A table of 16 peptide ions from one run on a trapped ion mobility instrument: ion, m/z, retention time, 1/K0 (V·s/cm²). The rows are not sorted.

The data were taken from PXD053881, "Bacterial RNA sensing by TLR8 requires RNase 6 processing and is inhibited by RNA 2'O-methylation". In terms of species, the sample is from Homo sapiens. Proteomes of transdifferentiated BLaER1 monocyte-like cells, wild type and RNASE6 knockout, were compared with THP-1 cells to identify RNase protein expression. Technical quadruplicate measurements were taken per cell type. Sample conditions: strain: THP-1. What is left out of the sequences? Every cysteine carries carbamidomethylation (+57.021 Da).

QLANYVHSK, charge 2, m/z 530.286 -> 1/K0 0.887, RT 9.1 min
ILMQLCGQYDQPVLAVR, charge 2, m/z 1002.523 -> 1/K0 1.166, RT 76.1 min
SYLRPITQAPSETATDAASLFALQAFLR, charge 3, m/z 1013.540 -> 1/K0 1.106, RT 89.8 min
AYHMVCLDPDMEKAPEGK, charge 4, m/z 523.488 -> 1/K0 0.839, RT 41.9 min
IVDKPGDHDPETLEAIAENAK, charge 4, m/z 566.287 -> 1/K0 0.861, RT 48.1 min
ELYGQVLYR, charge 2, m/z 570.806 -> 1/K0 0.910, RT 45.6 min
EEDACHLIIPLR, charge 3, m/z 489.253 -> 1/K0 0.843, RT 56.1 min
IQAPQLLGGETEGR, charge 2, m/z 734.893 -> 1/K0 1.009, RT 49.8 min
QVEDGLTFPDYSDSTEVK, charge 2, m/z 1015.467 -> 1/K0 1.149, RT 65.1 min
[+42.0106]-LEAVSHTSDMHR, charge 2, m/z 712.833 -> 1/K0 0.988, RT 15.5 min
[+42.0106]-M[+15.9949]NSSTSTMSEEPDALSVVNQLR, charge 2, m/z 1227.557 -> 1/K0 1.305, RT 81.7 min
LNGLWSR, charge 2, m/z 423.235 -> 1/K0 0.775, RT 42.9 min
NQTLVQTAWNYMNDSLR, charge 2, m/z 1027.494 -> 1/K0 1.182, RT 88.0 min
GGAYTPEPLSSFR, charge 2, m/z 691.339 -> 1/K0 0.949, RT 52.6 min
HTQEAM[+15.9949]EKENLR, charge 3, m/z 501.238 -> 1/K0 0.793, RT 2.8 min
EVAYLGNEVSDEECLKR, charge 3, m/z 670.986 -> 1/K0 0.923, RT 44.1 min